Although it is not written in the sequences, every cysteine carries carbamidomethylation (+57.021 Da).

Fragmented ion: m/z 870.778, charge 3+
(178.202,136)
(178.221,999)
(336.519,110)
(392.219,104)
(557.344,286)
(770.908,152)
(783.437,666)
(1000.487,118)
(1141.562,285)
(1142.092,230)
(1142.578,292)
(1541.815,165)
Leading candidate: LSQPGQLMSQPSTASNSLPEPAK[GG]K
Match confidence: tentative, 45%
Next best: LSQPGQLMSQPSTASNSLPEPAKK[GG] (speculative, 15%)
Localization is not certain.
Precursor neutral mass: 2609.312 Da
Fragment assignments for the first candidate: y4 = 557.344, y6 +PE = 783.437, y6++ = 392.219, y14++ = 770.908, y21++ = 1141.562

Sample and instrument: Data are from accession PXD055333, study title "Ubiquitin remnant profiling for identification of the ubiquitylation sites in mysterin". In terms of species, the sample is from Homo sapiens. Conditions of this sample: strain: HEK293T; material: cells; genotype: mysterin RING finger mutant (H4014N) overexpression; extract: K-ε-GG ubiquitin remnant peptide enrichment. Protein cleavage by trypsin. Which instrument and fragmentation? Orbitrap Fusion Lumos and HCD.